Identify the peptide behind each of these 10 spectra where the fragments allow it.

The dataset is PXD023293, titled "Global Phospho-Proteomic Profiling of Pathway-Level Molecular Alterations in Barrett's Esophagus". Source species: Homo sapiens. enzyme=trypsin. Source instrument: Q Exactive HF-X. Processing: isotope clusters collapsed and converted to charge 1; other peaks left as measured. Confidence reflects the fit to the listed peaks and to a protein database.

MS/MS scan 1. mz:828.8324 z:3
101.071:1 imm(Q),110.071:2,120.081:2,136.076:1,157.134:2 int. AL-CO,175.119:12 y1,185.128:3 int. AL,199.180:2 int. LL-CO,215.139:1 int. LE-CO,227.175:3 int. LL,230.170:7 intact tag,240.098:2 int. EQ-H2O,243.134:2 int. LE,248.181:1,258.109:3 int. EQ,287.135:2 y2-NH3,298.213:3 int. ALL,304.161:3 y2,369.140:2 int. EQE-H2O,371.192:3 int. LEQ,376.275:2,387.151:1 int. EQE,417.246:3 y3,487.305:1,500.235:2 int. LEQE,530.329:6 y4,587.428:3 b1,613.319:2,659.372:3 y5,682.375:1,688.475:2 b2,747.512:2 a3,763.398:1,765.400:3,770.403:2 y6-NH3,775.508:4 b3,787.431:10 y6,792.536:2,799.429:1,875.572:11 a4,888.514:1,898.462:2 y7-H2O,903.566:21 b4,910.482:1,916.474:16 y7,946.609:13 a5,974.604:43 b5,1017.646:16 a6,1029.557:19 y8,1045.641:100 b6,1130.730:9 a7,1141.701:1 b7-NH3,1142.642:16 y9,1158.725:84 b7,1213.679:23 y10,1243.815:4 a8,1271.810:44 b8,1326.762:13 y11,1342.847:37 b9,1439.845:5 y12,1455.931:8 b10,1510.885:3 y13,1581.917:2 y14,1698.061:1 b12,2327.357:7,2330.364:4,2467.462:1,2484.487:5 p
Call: (+229.16)-K(+229.16)TSQAALLALLEQELIER
Confidence: firm
Mods: a TMT 6/10/11-plex tag on the N-terminus and a TMT 6/10/11-plex tag on K1; Calculated monoisotopic mass: 2483.4729 Da; Bond coverage: 17 of 17; Stretches of unproven order: none

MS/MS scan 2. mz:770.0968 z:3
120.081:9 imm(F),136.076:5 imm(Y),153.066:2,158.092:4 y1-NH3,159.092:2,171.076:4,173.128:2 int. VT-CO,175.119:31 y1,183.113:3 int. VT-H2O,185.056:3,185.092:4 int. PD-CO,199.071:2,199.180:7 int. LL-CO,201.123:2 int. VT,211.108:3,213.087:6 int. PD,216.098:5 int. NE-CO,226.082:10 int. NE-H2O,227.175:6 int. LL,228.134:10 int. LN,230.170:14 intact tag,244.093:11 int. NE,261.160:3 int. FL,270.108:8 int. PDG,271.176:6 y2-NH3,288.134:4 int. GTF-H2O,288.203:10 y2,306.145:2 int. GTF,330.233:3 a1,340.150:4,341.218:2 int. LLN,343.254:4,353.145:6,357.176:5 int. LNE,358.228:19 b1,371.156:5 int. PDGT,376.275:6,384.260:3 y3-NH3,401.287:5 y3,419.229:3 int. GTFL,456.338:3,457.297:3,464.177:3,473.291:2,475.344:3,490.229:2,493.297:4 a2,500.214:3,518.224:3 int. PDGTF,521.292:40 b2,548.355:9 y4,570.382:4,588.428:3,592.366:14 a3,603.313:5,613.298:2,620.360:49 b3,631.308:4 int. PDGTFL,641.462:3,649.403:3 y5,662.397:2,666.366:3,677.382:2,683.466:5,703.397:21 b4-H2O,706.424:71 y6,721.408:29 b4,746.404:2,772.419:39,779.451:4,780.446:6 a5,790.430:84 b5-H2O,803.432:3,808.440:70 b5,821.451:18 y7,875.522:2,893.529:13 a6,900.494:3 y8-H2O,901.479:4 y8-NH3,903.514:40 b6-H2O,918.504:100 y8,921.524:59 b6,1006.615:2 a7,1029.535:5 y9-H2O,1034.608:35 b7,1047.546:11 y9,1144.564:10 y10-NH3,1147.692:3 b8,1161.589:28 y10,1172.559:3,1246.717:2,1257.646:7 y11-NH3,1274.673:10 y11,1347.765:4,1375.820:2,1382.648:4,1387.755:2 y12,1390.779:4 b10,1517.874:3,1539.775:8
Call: (+229.16)-QYVTSLLLNEPDGTFLLR
Confidence: firm
Mods: a TMT 6/10/11-plex tag on the N-terminus; Calculated monoisotopic mass: 2307.2677 Da; Bond coverage: 17 of 17; Stretches of unproven order: none

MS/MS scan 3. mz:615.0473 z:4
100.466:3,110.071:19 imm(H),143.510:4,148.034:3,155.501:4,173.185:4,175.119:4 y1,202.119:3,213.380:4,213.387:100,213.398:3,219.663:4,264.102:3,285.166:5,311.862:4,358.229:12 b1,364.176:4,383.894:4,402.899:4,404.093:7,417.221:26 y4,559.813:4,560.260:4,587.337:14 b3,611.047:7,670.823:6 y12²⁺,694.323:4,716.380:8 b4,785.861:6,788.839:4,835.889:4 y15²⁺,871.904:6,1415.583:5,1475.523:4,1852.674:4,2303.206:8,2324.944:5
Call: (+229.16)-QTQEATNDQNRGTETHGQGR
Confidence: good
Mods: a TMT 6/10/11-plex tag on the N-terminus; Calculated monoisotopic mass: 2456.1591 Da; Bond coverage: 7 of 19; Stretches of unproven order: T2-Q3, T6-D8, Q9-H16, G17-G19

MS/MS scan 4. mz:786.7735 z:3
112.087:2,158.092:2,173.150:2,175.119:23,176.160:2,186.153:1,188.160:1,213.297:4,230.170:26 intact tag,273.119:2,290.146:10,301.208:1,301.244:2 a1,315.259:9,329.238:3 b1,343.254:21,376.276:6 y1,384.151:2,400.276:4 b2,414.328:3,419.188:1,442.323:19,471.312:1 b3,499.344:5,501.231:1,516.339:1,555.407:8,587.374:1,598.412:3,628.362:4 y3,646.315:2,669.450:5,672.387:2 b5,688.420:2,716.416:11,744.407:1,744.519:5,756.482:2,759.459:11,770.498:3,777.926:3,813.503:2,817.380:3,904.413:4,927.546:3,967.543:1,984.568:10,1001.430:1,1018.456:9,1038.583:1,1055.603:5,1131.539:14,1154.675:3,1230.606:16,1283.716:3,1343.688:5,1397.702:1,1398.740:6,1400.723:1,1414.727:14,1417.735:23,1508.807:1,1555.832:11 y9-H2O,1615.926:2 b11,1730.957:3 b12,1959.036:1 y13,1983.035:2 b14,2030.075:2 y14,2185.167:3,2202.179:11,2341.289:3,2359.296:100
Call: (+229.16)-VAASNIVQMK(+229.16)DDHDK(+229.16)
Confidence: good
Mods: a TMT 6/10/11-plex tag on the N-terminus, a TMT 6/10/11-plex tag on K10 and a TMT 6/10/11-plex tag on K15; Calculated monoisotopic mass: 2357.2982 Da; Bond coverage: 7 of 14; Stretches of unproven order: S4-N5, I6-D11, H13-D14

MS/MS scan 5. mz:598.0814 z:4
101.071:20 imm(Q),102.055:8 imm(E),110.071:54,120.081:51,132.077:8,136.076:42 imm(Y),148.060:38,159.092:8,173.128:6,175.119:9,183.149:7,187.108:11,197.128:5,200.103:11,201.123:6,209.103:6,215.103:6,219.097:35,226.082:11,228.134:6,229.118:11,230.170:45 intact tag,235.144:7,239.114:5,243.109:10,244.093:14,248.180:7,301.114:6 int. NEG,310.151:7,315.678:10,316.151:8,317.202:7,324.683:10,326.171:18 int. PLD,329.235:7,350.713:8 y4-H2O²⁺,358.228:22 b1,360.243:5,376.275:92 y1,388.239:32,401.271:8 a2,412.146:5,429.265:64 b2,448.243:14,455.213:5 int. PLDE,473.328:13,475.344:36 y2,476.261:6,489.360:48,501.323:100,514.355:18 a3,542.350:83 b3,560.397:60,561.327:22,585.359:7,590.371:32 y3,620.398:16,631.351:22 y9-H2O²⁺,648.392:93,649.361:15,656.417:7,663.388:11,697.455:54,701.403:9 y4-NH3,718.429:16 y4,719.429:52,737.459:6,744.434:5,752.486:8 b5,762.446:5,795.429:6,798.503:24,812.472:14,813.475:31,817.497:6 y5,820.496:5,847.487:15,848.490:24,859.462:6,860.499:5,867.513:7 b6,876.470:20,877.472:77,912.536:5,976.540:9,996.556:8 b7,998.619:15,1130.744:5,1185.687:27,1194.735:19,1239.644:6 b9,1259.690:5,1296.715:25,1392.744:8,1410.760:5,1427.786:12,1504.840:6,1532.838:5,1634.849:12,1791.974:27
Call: (+229.16)-QAIPLDENEGIYVQDVK(+229.16)
Confidence: firm
Mods: a TMT 6/10/11-plex tag on the N-terminus and a TMT 6/10/11-plex tag on K17; Calculated monoisotopic mass: 2388.2942 Da; Bond coverage: 12 of 16; Stretches of unproven order: P4-L5, N8-E9, G10-Y12

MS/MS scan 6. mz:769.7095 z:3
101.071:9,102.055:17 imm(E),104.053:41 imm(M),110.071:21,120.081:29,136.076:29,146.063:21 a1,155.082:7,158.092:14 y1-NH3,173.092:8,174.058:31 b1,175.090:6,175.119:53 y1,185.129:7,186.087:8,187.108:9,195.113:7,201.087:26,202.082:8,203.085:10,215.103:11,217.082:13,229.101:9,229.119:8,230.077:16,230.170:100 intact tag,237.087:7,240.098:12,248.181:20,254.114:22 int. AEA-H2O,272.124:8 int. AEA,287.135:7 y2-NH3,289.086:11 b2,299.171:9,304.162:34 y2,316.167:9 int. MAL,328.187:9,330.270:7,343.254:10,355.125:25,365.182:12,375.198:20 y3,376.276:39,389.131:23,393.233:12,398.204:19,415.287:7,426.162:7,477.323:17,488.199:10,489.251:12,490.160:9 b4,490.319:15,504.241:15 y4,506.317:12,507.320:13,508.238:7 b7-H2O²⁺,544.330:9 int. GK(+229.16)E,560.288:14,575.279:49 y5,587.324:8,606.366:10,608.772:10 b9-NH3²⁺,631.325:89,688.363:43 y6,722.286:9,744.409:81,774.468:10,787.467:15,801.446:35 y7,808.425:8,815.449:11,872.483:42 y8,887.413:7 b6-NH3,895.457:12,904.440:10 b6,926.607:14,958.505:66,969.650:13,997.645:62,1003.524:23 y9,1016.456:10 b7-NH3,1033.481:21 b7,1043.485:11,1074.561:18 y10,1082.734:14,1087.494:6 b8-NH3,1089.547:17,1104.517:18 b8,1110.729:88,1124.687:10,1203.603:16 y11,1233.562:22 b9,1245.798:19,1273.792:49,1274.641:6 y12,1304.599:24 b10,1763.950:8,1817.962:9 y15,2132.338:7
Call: (+42.01)-MDNSGK(+229.16)EAEAMALLAEAER
Confidence: firm
Mods: acetylation on the N-terminus and a TMT 6/10/11-plex tag on K6; Calculated monoisotopic mass: 2306.1085 Da; Bond coverage: 16 of 18; Stretches of unproven order: N3-S4, G5-K6

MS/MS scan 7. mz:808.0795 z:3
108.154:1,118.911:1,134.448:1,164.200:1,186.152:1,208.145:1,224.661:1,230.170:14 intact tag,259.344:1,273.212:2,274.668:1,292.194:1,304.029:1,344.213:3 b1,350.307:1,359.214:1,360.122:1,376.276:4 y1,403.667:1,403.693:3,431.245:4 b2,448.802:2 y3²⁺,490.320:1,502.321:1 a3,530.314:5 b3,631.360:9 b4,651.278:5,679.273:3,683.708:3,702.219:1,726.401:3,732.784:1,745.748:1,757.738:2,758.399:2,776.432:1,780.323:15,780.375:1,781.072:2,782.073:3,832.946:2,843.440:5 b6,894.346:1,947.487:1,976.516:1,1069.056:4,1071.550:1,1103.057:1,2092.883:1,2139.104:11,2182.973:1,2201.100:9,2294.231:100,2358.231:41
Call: (+229.16)-NSVTPDMM(+15.99)EEM(+15.99)YK(+229.16)K(+229.16)
Confidence: speculative
Alternatives: (+229.16)-NSVTPDM(+15.99)MEEM(+15.99)YK(+229.16)K(+229.16) (speculative); (+229.16)-NSVTPDM(+15.99)M(+15.99)EEMYK(+229.16)K(+229.16) (speculative)
The fragments leave the site open.

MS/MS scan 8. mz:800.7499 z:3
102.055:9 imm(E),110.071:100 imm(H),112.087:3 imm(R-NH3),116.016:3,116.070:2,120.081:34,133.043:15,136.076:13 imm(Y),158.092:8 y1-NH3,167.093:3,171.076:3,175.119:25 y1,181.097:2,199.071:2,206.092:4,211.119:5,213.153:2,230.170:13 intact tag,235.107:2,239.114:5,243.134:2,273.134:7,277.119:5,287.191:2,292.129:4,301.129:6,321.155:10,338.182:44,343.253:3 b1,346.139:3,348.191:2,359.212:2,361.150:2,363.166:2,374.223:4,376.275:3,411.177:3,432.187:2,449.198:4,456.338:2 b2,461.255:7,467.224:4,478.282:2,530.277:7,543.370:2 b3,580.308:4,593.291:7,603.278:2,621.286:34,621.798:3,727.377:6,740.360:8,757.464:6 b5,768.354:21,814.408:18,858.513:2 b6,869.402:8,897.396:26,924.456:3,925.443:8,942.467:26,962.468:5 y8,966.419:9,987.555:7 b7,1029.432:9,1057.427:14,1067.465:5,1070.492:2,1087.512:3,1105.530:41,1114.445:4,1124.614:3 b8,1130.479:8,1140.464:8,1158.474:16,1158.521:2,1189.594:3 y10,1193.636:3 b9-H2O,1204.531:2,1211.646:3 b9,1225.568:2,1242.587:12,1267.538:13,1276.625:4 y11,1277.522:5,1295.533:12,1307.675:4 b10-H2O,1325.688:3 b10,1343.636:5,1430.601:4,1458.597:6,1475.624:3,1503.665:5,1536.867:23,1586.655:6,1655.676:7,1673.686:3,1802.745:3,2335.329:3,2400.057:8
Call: (+229.16)-LISVDTEHSNIYLQNGPDR
Confidence: firm
Mods: a TMT 6/10/11-plex tag on the N-terminus; Calculated monoisotopic mass: 2399.2284 Da; Bond coverage: 11 of 18; Stretches of unproven order: V4-D5, Y12-D18

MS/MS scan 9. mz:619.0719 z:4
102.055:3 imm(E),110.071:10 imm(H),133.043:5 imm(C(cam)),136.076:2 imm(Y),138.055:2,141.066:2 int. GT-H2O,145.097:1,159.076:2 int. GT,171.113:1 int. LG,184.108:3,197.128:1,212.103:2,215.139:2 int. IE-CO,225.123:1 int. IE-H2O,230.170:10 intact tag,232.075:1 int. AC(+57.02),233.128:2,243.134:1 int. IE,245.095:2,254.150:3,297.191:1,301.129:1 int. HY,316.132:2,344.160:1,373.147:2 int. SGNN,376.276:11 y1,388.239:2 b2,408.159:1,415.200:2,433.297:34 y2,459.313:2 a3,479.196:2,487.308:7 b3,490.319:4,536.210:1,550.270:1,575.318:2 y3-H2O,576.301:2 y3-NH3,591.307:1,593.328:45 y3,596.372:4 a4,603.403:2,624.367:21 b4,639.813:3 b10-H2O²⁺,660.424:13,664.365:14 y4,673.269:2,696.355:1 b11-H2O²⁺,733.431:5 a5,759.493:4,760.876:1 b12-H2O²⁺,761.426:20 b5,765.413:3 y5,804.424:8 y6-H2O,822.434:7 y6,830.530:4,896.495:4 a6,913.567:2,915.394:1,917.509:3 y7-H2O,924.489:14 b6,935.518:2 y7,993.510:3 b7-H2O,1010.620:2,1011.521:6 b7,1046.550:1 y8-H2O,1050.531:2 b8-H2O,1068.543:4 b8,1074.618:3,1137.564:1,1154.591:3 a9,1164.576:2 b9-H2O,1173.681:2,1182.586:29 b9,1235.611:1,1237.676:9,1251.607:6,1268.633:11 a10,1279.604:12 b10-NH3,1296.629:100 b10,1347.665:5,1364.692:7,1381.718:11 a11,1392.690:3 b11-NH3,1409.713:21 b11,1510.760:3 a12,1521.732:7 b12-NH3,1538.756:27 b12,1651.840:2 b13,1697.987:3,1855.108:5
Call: (+229.16)-TGVHHYSGNNIELGTAC(+57.02)GK(+229.16)
Confidence: firm
Mods: a TMT 6/10/11-plex tag on the N-terminus, carbamidomethylation on C17 and a TMT 6/10/11-plex tag on K19; Calculated monoisotopic mass: 2472.2585 Da; Bond coverage: 17 of 18; Stretches of unproven order: T1-G2

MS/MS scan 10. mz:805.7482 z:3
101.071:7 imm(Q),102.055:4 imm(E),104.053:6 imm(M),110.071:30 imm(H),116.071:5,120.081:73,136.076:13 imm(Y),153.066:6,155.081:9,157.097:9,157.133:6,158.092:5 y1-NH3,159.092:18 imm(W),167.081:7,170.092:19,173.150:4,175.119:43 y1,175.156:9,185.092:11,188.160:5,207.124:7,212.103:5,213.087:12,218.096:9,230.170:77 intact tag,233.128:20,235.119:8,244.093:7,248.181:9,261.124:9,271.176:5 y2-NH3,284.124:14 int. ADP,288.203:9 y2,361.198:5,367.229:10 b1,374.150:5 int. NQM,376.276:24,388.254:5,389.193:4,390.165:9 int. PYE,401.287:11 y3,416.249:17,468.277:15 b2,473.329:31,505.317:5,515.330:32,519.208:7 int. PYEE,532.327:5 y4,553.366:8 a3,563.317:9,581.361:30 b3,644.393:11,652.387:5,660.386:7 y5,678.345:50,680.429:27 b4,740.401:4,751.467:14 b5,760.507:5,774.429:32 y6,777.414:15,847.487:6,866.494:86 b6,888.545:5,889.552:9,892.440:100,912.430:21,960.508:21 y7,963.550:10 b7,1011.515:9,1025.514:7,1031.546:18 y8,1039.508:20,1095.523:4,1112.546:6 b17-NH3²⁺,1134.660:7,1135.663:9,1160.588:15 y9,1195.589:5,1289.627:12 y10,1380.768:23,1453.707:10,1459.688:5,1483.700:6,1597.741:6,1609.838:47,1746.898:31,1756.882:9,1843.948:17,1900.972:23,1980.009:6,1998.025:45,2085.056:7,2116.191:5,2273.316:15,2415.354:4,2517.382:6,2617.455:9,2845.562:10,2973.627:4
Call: (+229.16)-HTLVADPYEEAWNQMLLR
Confidence: firm
Mods: a TMT 6/10/11-plex tag on the N-terminus; Calculated monoisotopic mass: 2414.2256 Da; Bond coverage: 17 of 17; Stretches of unproven order: none